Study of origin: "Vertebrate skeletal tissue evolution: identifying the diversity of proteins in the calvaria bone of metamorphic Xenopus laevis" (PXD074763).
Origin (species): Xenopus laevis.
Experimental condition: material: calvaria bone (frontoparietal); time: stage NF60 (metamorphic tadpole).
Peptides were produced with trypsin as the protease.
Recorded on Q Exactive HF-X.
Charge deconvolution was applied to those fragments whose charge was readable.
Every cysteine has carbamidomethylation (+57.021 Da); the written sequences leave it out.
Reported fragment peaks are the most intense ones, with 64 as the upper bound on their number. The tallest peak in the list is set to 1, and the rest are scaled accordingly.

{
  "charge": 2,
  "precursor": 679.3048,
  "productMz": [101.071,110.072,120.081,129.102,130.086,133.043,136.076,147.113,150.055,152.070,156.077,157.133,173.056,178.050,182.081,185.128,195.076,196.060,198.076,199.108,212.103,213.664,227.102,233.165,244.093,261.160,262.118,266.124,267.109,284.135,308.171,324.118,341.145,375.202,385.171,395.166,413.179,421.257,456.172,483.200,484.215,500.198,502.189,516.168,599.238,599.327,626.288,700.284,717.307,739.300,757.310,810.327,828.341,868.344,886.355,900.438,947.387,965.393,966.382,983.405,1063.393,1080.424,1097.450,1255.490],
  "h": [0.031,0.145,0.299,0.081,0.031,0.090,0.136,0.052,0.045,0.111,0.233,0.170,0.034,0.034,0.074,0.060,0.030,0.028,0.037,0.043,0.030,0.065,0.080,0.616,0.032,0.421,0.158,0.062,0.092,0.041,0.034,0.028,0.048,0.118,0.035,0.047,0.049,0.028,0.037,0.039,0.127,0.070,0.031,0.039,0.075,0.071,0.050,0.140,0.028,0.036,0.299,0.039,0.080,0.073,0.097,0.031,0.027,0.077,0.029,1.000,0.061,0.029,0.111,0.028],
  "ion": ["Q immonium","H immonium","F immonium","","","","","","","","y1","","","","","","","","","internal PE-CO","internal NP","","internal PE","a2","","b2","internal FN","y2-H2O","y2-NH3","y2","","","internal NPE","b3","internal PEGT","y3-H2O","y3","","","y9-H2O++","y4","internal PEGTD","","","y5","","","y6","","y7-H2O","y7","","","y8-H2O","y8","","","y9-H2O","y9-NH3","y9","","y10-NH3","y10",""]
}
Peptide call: IFNPEGTDAEQH (0.99)
PTMs: none | Elemental formula: C58H84N16O22 | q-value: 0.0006 | Species: Xenopus laevis | Termini: one end was not made by the enzyme | Residues the ladder does not order: I1-F2